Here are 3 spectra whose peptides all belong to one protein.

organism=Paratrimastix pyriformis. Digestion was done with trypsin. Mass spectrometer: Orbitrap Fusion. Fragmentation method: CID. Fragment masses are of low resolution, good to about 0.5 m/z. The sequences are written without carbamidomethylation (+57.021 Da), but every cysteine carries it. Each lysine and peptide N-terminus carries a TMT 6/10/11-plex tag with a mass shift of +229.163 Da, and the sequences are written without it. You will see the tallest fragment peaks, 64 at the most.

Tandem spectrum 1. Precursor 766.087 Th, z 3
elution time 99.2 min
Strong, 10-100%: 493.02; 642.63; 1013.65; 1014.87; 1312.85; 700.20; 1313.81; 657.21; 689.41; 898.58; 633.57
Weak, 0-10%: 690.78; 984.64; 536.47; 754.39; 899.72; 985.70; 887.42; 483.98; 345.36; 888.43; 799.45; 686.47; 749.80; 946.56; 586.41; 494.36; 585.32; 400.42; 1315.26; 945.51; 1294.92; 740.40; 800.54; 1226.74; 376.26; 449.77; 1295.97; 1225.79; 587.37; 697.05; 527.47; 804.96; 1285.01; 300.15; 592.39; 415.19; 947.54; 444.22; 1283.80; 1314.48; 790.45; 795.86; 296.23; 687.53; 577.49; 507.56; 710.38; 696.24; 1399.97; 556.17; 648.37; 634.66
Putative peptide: ITNQIVDPDSPPTPSEK (99%)
Peak labels: 345.36 y4(2+); 376.26 y1; 493.02 y7(2+); 536.47 y8(2+); 633.57 y10-18(2+); 642.63 y10(2+); 657.21 b10(2+); 686.47 b4; 687.53 b4+i; 689.41 y4; 700.20 y11(2+); 740.40 y12-18(2+); 754.39 b12(2+); 799.45 b5; 800.54 b5+i; 898.58 b6; 899.72 b6+i; 984.64 y7; 985.70 y7+i; 1013.65 b7; 1225.79 b9; 1312.85 b10; 1313.81 b10+i

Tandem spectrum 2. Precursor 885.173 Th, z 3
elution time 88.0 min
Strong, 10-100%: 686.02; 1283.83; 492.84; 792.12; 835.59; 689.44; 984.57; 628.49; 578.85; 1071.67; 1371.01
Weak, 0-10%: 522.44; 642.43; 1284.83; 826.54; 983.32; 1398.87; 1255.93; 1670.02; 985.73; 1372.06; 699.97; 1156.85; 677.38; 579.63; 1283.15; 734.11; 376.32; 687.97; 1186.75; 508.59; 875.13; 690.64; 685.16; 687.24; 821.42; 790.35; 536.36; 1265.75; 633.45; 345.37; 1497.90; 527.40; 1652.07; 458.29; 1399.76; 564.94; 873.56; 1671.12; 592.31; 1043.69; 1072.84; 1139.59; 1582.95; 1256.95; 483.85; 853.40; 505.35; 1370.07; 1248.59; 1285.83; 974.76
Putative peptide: KITNQIVDPDSPPTPSEK (99%)
Peak labels: 376.32 y1; 492.84 y7(2+); 522.44 b5(2+); 578.85 b6(2+); 628.49 b7(2+); 642.43 y10(2+); 686.02 b8(2+); 689.44 y4; 699.97 y11(2+); 792.12 b10(2+); 826.54 b11-18(2+); 835.59 b11(2+); 875.13 b12-18(2+); 983.32 b14(2+); 984.57 y7; 985.73 y7+i; 1071.67 y8; 1072.84 y8+i; 1156.85 b6; 1186.75 y9; 1255.93 b7; 1256.95 b7+i; 1283.83 y10; 1284.83 y10+i; 1371.01 b8; 1372.06 b8+i; 1398.87 y11; 1399.76 y11+i; 1497.90 y12; 1670.02 b11; 1671.12 b11+i

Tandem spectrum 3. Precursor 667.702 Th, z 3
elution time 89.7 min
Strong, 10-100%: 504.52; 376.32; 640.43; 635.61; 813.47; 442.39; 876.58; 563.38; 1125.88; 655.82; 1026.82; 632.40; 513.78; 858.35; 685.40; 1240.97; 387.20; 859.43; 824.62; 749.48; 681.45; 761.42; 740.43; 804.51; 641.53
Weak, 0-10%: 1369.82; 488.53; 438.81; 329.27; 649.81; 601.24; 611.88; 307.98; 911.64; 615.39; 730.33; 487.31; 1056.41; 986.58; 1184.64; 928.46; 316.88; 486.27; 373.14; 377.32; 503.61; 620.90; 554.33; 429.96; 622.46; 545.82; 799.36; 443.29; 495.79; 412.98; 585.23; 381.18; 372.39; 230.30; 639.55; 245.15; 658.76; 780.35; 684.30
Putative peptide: VIPTPSSDVDEQQK (99%)
Peak labels: 316.88 y3(2+); 329.27 b1; 376.32 y1; 377.32 y1+i; 438.81 y5(2+); 442.39 b2; 443.29 b2+i; 487.31 y2-17; 488.53 y6(2+); 504.52 y2; 513.78 b8(2+); 545.82 y7(2+); 563.38 b9(2+); 611.88 b10-18(2+); 615.39 y3-17; 620.90 b10(2+); 622.46 b4-18; 632.40 y3; 640.43 b4; 641.53 b4+i; 681.45 y10(2+); 685.40 b11(2+); 740.43 b12-18(2+); 749.48 b12(2+); 761.42 y4; 780.35 y12(2+); 804.51 b13-18(2+); 813.47 b13(2+); 824.62 b6; 876.58 y5; 911.64 b7; 1026.82 b8; 1125.88 b9; 1240.97 b10; 1369.82 b11

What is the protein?
Etoposide-induced protein 2.4-domain-containing protein (PAPYR_3829, A0ABQ8UPA2).

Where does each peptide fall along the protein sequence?
KITNQIVDPDSPPTPSEK (111-128), ITNQIVDPDSPPTPSEK (112-128), VIPTPSSDVDEQQK (256-269).

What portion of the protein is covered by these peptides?
10% (32 of 308 residues).